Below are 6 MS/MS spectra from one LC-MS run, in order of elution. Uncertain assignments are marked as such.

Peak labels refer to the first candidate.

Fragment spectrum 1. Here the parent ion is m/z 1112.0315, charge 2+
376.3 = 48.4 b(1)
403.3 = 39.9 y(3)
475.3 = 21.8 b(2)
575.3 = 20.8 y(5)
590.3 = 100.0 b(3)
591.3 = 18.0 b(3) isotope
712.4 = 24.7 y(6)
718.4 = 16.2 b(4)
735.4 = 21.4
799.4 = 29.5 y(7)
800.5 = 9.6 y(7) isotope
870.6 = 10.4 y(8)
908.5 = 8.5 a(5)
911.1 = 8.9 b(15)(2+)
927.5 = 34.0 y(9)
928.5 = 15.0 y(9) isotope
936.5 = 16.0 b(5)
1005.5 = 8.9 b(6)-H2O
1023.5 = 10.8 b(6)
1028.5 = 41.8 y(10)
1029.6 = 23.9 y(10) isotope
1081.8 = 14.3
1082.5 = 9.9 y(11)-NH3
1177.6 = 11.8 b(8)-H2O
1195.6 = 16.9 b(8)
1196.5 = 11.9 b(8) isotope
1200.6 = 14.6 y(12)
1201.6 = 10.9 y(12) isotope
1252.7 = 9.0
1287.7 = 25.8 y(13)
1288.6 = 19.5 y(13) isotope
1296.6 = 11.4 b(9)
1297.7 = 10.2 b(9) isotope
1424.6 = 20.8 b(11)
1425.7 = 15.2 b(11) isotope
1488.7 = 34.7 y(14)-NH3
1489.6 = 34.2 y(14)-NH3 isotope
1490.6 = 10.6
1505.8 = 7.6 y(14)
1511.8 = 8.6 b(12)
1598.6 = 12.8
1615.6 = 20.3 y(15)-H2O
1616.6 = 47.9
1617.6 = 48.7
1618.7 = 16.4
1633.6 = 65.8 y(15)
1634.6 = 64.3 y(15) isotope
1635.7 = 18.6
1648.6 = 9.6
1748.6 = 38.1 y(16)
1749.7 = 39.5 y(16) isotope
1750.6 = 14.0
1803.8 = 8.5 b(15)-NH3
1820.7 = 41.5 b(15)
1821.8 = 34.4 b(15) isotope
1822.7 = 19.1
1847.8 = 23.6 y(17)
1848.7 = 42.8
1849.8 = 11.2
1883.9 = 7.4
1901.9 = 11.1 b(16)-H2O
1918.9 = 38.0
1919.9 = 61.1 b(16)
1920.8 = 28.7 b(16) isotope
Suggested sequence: [+304.2054]-AVDQW[+31.9898]STATGASHGDVER
Probability correct: 90%
Could also be: -
Formula: C85[13C]7H143N28[15N]O35
Backbone bonds with an ion: 14 of 17

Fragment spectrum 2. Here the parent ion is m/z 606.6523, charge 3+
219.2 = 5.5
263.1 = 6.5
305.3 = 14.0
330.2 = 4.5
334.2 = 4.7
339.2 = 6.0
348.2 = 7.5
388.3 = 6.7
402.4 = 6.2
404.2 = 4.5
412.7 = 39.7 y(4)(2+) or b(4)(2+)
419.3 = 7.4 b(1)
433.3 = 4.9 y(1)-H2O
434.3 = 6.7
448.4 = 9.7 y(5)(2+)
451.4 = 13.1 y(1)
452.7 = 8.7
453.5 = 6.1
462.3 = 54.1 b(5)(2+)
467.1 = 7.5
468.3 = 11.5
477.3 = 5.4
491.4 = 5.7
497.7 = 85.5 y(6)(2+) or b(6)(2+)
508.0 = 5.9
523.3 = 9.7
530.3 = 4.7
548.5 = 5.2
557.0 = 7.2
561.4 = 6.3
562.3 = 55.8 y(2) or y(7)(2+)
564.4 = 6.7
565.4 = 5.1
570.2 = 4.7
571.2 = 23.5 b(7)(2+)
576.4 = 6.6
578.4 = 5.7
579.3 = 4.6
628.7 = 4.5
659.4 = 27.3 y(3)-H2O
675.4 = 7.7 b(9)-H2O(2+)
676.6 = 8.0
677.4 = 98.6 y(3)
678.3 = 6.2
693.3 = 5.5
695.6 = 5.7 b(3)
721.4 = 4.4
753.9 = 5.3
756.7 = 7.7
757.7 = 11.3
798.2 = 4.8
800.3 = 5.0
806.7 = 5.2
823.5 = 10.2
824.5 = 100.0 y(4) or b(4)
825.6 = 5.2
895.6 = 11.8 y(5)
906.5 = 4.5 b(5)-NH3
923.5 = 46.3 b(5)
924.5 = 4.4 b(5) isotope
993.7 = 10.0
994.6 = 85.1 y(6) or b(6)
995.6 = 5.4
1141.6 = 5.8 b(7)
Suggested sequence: [+304.2054]-NFEEVAFDE[-18.0106]K[+304.2054]
Probability correct: 90%
Could also be: -
Formula: C69[13C]14H124N18[15N]2O25
Backbone bonds with an ion: 5 of 9

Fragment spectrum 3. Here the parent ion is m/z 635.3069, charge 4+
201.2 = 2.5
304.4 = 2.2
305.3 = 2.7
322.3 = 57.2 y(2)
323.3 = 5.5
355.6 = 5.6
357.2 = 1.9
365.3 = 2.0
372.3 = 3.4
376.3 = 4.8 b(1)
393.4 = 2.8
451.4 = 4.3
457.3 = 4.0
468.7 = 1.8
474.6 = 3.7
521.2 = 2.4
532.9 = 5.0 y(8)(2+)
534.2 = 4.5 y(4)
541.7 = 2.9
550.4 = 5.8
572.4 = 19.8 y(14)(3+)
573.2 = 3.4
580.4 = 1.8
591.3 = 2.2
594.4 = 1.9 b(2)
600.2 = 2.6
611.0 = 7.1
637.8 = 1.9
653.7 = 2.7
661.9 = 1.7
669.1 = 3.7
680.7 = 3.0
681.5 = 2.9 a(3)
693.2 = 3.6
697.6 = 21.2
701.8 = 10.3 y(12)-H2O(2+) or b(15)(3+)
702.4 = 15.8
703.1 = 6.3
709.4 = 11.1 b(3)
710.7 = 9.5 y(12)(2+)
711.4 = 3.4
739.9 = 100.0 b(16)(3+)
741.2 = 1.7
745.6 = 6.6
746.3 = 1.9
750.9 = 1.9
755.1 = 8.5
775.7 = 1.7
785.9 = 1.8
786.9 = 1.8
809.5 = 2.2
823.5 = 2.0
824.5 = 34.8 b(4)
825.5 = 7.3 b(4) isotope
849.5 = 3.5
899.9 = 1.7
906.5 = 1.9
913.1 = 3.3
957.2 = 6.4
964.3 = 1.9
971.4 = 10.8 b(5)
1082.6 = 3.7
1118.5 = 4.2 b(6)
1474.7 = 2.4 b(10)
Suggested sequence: [+304.2054]-AW[+31.9898]DDFFPGSDRFARPDFR
Probability correct: 90%
Could also be: -
Formula: C109[13C]7H160N31[15N]O33
Backbone bonds with an ion: 9 of 17

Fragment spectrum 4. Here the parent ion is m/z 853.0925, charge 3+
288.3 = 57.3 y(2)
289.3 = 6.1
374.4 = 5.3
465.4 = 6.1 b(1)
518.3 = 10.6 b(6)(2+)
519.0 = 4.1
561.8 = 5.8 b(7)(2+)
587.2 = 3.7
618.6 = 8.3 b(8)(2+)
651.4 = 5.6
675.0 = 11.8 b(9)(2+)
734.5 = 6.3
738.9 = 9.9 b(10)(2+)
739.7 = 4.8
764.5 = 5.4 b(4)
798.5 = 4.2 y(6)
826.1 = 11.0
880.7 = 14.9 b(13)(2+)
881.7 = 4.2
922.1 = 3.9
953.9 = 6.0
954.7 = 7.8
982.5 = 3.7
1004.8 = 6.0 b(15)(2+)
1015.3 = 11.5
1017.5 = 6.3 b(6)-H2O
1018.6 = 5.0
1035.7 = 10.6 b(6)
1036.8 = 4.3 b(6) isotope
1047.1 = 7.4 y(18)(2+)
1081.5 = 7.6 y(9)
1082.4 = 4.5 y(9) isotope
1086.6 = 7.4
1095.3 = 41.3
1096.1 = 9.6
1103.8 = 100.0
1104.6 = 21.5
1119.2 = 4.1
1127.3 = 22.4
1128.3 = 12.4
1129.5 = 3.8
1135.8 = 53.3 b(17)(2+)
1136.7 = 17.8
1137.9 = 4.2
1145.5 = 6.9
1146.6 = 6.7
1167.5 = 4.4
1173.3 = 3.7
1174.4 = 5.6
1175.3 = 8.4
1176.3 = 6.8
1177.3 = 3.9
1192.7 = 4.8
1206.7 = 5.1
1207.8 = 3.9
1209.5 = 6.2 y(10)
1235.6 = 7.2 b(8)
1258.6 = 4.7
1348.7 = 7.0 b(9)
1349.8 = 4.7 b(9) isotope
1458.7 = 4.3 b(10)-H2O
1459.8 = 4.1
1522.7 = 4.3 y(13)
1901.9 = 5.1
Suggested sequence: [+304.2054]-C[+57.0215]SVIRDSLLQD[-18.0106]GEFTM[+15.9949]DLR
Probability correct: 55%
Could also be: [+304.2054]-C[+57.0215]SVIRDSLLQDGE[-18.0106]FTM[+15.9949]DLR (30%)
The fragments leave the site open.

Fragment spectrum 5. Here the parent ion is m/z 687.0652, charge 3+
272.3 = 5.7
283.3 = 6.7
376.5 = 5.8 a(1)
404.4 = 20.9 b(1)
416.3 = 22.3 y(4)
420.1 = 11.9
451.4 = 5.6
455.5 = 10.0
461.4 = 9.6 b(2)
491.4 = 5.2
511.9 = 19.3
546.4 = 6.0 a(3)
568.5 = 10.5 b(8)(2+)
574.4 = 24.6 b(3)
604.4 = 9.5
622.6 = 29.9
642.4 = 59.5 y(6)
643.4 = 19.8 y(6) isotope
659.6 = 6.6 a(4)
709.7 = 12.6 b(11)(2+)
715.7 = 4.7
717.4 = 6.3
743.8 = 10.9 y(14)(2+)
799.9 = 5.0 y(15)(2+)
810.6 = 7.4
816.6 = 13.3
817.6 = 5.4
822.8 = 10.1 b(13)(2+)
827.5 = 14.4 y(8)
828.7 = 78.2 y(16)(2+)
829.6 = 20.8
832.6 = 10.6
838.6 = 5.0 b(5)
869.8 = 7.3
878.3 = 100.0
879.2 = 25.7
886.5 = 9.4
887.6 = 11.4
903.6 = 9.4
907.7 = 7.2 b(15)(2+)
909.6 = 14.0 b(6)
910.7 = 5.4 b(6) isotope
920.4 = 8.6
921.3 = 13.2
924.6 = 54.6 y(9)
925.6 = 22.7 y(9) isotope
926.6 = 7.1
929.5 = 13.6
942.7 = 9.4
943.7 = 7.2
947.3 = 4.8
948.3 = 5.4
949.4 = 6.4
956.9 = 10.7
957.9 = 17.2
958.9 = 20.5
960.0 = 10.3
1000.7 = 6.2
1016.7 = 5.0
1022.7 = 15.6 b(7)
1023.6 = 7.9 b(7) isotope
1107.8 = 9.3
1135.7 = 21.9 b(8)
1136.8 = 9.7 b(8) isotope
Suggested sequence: [+304.2054]-VGLLEALLPGQPEAVAR and a sodium ion in place of a proton (+21.982 Da), position not fixed by the fragments
Probability correct: 90%
Could also be: -

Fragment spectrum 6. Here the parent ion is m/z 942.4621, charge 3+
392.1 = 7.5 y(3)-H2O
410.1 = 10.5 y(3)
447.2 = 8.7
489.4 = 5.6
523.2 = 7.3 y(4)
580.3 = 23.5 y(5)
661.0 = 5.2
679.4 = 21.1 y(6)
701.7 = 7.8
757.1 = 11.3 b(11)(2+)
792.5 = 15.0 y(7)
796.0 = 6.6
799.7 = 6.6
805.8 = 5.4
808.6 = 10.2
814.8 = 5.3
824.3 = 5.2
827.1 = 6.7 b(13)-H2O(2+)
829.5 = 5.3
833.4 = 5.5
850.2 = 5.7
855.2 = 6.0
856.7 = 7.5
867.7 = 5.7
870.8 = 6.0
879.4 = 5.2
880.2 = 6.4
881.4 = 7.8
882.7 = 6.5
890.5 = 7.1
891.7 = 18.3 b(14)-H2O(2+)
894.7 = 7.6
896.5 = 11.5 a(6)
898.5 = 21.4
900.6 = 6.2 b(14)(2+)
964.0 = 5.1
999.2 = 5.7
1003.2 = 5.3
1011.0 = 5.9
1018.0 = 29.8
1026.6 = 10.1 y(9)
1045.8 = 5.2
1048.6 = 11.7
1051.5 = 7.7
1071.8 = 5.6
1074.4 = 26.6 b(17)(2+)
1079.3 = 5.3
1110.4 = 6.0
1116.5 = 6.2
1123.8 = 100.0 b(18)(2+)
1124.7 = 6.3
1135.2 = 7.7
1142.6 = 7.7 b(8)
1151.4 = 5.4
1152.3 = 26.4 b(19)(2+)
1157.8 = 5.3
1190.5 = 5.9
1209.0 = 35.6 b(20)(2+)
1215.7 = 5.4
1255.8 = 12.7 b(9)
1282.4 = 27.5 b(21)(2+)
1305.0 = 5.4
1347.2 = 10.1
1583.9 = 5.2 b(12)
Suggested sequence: [+304.2054]-FQSSAVM[+15.9949]ALQEASEAYLVGLFED
Probability correct: 90%
Could also be: -
Formula: C119[13C]7H193N28[15N]O42S
Backbone bonds with an ion: 11 of 22
Specificity: one end was not made by the enzyme

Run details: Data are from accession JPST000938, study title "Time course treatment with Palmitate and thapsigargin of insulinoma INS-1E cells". The sample is from Rattus rattus. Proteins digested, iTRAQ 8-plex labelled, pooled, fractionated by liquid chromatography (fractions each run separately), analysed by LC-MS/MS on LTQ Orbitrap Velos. Conditions of this sample: material: INS-1E insulinoma cells; strain: INS-1E. Proteolysis was carried out with trypsin. MS/MS on LTQ Orbitrap Velos, fragmentation by CID. The fragment scans are low resolution (about ±0.5 m/z).